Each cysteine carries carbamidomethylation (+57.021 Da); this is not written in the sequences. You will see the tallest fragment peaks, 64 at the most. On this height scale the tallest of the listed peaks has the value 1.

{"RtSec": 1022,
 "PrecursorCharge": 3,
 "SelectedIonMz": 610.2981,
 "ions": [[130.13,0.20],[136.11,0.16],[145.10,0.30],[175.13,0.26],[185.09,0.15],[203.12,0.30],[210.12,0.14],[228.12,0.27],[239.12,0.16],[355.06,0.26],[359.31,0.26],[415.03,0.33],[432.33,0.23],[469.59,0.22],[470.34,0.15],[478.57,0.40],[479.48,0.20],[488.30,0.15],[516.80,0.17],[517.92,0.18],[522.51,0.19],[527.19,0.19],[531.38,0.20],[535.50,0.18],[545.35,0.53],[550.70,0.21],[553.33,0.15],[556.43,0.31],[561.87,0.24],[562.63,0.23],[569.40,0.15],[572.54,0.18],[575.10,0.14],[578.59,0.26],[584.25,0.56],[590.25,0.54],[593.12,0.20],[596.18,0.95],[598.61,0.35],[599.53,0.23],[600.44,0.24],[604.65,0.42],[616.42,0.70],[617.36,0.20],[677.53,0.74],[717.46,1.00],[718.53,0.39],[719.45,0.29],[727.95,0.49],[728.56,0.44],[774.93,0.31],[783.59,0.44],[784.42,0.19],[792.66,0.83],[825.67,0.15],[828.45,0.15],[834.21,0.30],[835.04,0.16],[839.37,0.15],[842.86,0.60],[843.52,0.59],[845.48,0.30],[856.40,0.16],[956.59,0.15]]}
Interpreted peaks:
432.33,y3
545.35,y4
616.42,y5
717.46,y6
359.31,y6²⁺
845.48,y7
677.53,y11²⁺
727.95,y12²⁺
792.66,y13²⁺
842.86,y14²⁺
145.10,b1
856.40,b7
130.13,y1-NH3
956.59,y8-NH3
228.12,b2-H2O
604.65,parent-H2O³⁺
617.36,y5+i
718.53,y6+i
Ranking:
1. (+43.01)-TTETHQDQQTALREK (fair)
Observed mass: 1827.872 Da

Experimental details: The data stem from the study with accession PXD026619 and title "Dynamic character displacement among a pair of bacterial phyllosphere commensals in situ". Organisms in this study: Rhizobium sp. Leaf68 and Sphingomonas sp. Leaf257. The proteins were cleaved with trypsin. The mass spectrometer used was Orbitrap Fusion, with HCD as the fragmentation method. Fragments were measured at unit resolution, so match them within 0.5 m/z.